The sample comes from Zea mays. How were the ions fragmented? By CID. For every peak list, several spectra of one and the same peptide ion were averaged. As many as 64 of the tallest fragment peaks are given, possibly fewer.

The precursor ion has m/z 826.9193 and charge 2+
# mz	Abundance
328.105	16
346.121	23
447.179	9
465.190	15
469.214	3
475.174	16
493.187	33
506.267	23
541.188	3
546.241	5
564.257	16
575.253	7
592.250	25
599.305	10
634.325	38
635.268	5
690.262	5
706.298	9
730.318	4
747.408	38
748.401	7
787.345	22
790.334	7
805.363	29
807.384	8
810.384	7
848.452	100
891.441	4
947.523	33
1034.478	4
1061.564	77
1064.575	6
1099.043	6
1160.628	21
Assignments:
- y4, 506.267
- y5, 634.325
- y6, 747.408
- y7, 848.452
- y8, 947.523
- y9, 1061.564
- y10, 1160.628
- b3, 346.121
- b4, 493.187
- b5, 592.250
- b6, 706.298
- b7, 805.363
- b3-H2O, 328.105
- b4-H2O, 475.174
- b7-H2O, 787.345
- a4, 465.190
- a5, 564.257
- y6 iso1, 748.401
Call: ETDFVNVTIQSLMR - confident, 99%
Explained intensity: 85% | Residues the ladder does not order: E1-D3, S11-R14